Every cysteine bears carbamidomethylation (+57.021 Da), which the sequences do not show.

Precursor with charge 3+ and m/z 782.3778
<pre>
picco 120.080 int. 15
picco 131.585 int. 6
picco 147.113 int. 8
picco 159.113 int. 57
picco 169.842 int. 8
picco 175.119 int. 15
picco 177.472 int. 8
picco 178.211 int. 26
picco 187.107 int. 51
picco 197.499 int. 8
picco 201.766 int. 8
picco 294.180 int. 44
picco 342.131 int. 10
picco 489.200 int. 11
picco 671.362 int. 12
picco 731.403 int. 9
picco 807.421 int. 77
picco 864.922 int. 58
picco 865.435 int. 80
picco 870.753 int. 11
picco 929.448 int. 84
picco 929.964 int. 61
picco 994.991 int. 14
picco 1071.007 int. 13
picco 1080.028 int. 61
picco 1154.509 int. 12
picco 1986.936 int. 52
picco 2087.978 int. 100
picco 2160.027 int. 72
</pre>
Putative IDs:
1) SVATEEDGGSAAILSEPLDRGDR, highly likely
Intensity explained: 59%
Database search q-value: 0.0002
Protein: Peroxisomal N(1)-acetyl-spermine/spermidine oxidase-like (LOC113493827, A0A7E5VH54)
Location: 403-425
Taxon: Trichoplusia ni
Observed mass: 2344.112 Da
Stretches of unproven order: S1-V2, G8-A11, A12-D22
Marked peaks:
159.113	a2
175.119	y1
187.107	b2
671.362	y12++
807.421	y16++
864.922	y17++
929.448	y18++
1071.007	y21-H2O++
1080.028	y21++
1986.936	y19
2087.978	y20

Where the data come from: The study covers Spodoptera frugiperda and Trichoplusia ni. Experimental condition: strain: High Five; material: cells; extract: tryptic peptides, high pH reversed-phase prefractionated; method: MaxQuant Andromeda peak list, HCD FTMS. Digestion was done with trypsin. Processing: isotope clusters collapsed and converted to charge 1; other peaks left as measured.